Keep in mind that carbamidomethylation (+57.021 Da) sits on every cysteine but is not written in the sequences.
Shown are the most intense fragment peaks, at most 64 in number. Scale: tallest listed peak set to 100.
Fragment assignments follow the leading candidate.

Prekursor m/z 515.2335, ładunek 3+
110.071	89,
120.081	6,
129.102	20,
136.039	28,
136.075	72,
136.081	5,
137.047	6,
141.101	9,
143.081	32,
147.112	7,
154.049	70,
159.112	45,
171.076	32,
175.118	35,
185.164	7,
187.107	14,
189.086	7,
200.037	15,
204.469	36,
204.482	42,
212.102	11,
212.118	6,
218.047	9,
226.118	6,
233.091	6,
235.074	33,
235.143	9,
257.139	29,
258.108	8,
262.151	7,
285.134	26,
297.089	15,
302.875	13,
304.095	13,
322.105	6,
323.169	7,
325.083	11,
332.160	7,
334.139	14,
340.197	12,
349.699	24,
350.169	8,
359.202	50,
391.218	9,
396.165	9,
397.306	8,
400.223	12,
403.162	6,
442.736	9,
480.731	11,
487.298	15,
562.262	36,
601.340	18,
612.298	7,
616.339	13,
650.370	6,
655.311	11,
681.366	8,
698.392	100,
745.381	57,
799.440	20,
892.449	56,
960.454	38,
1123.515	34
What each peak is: none
Peptide candidates: no peptide assigned
Observed mass: 1542.679 Da

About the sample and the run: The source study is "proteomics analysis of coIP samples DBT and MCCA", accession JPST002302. Taxonomy: Mus musculus. Experimental condition: genotype: wild type; treatment: anti-DBT antibody pull-down. Protein cleavage by trypsin. Instrument and fragmentation method: Q Exactive, HCD.